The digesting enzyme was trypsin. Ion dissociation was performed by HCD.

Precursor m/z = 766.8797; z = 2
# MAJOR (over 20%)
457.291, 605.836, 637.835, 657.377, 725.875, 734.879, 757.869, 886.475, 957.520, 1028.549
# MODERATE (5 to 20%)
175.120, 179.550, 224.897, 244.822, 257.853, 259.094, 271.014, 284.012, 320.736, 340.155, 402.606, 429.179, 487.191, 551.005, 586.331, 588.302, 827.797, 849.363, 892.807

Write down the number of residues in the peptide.
Residues: 14.

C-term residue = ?
It is arginine (R).

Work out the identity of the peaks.
734.879 → precursor-CH4SO++
957.520 → y9
1028.549 → y10
757.869 → precursor-H2O++
886.475 → y8
457.291 → y4
637.835 → y12++
657.377 → y6
605.836 → y12-CH4SO++
487.191 → b4-H2O
588.302 → y11++
340.155 → b3-H2O
175.120 → y1
259.094 → b2
586.331 → y5

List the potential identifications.
EEVM[+15.9949]AATQAEGPKR (near certain, 99%)

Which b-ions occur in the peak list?
b2.